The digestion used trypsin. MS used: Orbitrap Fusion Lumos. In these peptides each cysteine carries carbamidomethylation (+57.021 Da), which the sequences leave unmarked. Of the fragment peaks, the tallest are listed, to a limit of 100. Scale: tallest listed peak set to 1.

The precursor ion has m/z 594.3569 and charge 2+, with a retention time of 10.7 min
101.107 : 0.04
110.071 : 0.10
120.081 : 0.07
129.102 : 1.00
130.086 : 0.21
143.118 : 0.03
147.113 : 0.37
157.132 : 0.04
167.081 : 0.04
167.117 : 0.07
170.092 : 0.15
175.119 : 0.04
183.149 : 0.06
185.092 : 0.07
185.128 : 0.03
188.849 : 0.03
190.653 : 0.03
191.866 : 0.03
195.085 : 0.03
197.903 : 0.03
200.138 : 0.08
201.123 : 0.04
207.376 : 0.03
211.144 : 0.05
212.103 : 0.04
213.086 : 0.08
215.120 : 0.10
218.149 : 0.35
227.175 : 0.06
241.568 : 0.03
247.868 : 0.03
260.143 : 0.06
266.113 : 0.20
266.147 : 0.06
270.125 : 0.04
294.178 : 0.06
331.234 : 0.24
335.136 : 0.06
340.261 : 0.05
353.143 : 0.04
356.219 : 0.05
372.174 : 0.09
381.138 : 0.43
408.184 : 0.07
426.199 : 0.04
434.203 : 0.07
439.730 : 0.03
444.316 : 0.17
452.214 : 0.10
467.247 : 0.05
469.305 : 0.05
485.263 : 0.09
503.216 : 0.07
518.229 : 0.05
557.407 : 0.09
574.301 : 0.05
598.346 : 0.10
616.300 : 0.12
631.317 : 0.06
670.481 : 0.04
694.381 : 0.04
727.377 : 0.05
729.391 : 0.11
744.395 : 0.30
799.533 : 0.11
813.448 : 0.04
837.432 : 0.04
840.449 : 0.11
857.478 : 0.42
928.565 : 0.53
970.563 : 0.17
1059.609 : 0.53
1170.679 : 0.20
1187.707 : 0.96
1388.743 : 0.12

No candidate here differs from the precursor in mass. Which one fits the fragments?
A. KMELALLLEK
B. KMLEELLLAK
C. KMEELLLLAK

Final answer: C, KMEELLLLAK. Series b and y, matched ions: 5 for A, 12 for B and 15 for C.

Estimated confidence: 0.99
Fragment annotation: 129.102 = y1-H2O, 1187.707 = prec, 1059.609 = y9, 928.565 = y8, 857.478 = b7, 147.113 = y1, 218.149 = y2, 744.395 = b6, 331.234 = y3, 130.086 = y1-NH3, 970.563 = b8, 444.316 = y4, 840.449 = b7-NH3, 799.533 = y7, 557.407 = y5, 372.174 = int. EEL, 485.263 = int. EELL, 200.138 = y2-H2O, 503.216 = int. MEEL, 260.143 = b2, 631.317 = b5, 227.175 = int. LL, 518.229 = b4, 727.377 = b6-NH3, 340.261 = int. LLL, 469.305 = int. ELLL, 356.219 = int. ELL, 201.123 = y2-NH3, 670.481 = y6, 101.107 = a1, 157.132 = int. LA-CO, 185.128 = int. LA